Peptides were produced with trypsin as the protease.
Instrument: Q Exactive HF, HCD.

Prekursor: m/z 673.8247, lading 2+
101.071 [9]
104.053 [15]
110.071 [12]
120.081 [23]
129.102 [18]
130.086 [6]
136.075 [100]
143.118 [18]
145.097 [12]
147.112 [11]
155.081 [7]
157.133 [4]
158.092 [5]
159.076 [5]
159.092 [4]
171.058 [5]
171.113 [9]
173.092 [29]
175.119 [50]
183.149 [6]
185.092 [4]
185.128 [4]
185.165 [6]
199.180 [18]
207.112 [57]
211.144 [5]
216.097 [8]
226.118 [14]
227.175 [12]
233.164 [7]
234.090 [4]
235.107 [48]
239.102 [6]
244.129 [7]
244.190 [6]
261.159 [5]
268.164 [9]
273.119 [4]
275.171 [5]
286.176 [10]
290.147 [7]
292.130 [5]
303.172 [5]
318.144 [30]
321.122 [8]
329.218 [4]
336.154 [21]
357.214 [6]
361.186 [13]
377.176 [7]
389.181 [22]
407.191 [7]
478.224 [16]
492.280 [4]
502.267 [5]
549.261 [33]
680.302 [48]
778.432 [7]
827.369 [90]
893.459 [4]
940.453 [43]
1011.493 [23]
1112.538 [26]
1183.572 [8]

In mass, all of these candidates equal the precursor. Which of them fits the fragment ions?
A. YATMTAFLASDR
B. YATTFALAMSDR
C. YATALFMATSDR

YATALFMATSDR, labeled C. For the b and y ions, the match counts are 8 for A, 8 for B and 14 for C.

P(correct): 99%
Explained peaks: 136.075 (immonium Y); 827.369 (y7); 207.112 (a2); 175.119 (y1); 680.302 (y6); 235.107 (b2); 940.453 (y8); 549.261 (y5); 318.144 (b3-H2O); 173.092 (AT internal); 1112.538 (y10); 1011.493 (y9); 120.081 (immonium F); 389.181 (b4-H2O); 336.154 (b3); 478.224 (y4); 104.053 (immonium M); 226.118 (ATA-H2O internal); 145.097 (AT-CO internal); 286.176 (TAL internal); 268.164 (TAL-H2O internal); 1183.572 (y11); 407.191 (b4); 377.176 (y3); 155.081 (AT-H2O internal); 244.129 (ATA internal); 233.164 (LF-CO internal); 290.147 (y2); 357.214 (ATAL internal); 261.159 (LF internal); 502.267 (b5-H2O); 158.092 (y1-NH3); 185.128 (AL internal); 157.133 (AL-CO internal); 273.119 (y2-NH3)